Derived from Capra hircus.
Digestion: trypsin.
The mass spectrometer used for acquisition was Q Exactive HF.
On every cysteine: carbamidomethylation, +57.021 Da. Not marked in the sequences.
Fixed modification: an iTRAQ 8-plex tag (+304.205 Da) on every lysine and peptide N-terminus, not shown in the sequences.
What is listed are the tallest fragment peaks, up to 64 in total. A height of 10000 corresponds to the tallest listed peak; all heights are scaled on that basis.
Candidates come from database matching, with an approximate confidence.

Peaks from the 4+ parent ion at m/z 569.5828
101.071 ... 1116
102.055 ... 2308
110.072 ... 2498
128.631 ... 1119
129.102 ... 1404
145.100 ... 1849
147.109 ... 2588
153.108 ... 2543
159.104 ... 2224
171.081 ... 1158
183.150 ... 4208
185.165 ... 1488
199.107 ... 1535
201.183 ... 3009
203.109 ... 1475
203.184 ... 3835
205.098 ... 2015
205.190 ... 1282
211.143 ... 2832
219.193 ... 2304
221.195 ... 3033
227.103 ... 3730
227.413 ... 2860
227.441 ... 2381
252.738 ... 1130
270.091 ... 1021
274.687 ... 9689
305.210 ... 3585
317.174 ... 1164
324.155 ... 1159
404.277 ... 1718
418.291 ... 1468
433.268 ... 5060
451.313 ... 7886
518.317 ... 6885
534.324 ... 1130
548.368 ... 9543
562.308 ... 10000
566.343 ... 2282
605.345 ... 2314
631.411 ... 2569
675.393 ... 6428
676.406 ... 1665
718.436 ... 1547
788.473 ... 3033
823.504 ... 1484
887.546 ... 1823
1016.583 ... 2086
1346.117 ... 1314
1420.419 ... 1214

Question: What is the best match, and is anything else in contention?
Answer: QEILVEPEPLFGAPK - very strong

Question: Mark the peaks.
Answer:
- y_1+, 451.313
- y_2+, 548.368
- y_2++, 274.687
- y_5+, 823.504
- b_1+, 433.268
- b_2+, 562.308
- b_3+, 675.393
- b_4+, 788.473
- b_5+, 887.546
- b_6+, 1016.583
- a_2+, 534.324
- PL-CO internal, 183.150
- EP-CO internal, 199.107
- PL internal, 211.143
- EP internal, 227.103
- PEP internal, 324.155
- Imm-Q, 101.071
- Imm-E, 102.055
- cleaved tag, 305.210

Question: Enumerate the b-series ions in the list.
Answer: b1, b2, b3, b4, b5 and b6.

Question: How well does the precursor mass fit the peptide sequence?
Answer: Computed m/z 569.5844, giving -2.8 ppm error.

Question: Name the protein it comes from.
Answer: UBX domain-containing protein 7 (UBXN7, A0A452DSV5), residues 85 to 99.

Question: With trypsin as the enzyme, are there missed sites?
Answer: Zero.